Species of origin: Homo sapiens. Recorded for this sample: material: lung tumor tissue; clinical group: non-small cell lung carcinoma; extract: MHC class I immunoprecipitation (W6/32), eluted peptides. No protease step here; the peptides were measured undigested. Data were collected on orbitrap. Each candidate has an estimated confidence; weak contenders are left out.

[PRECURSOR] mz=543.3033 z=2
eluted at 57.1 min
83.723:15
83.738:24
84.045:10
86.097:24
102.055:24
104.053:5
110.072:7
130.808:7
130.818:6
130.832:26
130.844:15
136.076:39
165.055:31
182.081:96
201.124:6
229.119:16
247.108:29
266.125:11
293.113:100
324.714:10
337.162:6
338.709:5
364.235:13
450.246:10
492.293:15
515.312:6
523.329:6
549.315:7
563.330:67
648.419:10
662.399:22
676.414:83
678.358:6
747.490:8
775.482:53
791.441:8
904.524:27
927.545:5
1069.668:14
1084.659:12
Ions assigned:
y(1) +Y: 182.081
b(3) +LIH: 364.235
b(4) +Q: 492.293
b(5) +A: 563.330
b(6) +L: 676.414
b(6) 2+: 338.709
b(7) +V: 775.482
b(8) +E: 904.524
y(2)-H2O: 293.113
a(6): 648.419
a(7): 747.490
VE-CO internal: 201.124
VE internal: 229.119
HQ internal: 266.125
HQA internal: 337.162
IHQA internal: 450.246
E-H2O immonium: 84.045
L/I immonium: 86.097
E immonium: 102.055
H immonium: 110.072
Y immonium: 136.076
Possible identities:
  LIHQALVEY (secure, 99%)
Modifications: none
Elemental formula: C51H80N12O14
Precursor mass error: +0.3 ppm
Share of listed intensity explained: 71%
Cleavages seen: 6 of 8
Organism: Homo sapiens